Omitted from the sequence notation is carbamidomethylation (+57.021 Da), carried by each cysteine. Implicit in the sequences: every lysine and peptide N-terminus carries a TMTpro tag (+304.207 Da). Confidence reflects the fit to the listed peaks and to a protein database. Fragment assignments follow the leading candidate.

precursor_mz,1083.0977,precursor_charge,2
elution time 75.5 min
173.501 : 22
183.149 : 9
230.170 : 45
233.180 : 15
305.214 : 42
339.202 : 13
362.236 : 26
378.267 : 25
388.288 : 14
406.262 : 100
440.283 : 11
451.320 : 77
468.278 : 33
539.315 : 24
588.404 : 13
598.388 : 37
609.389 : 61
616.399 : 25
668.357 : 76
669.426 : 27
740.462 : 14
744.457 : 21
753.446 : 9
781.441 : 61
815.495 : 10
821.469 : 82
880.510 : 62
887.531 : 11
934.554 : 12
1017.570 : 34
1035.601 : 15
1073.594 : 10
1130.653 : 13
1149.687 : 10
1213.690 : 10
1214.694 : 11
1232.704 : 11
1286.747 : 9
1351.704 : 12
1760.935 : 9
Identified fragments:
m/z 451.32: y1
m/z 598.39: y2
m/z 669.43: y3
m/z 740.46: y4
m/z 887.53: y5
m/z 1073.59: y7
m/z 406.26: b1
m/z 616.40: b3
m/z 744.46: b4
m/z 815.50: b5
m/z 378.27: a1
m/z 588.40: a3
m/z 339.20: internal-PIQ
m/z 305.21: tag ion
First choice: TPIQAGGYGEFAAFK [0.99]
Modified residues: only the fixed ones; Molecular formula: C89[13C]14H155N19[15N]4O27; Calculated mass: 2164.1814 Da; Matched intensity: 38%; Cleavages seen: 10 of 14; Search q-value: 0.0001; Source protein: non-specific serine/threonine protein kinase (Braf, A0ABK0LDY4); Residues: 823-837; Precursor neutral mass: 2164.181 Da

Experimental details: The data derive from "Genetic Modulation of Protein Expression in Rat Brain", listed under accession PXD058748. The sample under study is from Rattus norvegicus. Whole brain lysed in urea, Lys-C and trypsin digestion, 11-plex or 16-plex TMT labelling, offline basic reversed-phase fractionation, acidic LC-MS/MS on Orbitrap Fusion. Sample details: material: whole brain. Enzyme: trypsin. The peptide ions were fragmented by HCD; the mass spectrometer was Orbitrap Fusion.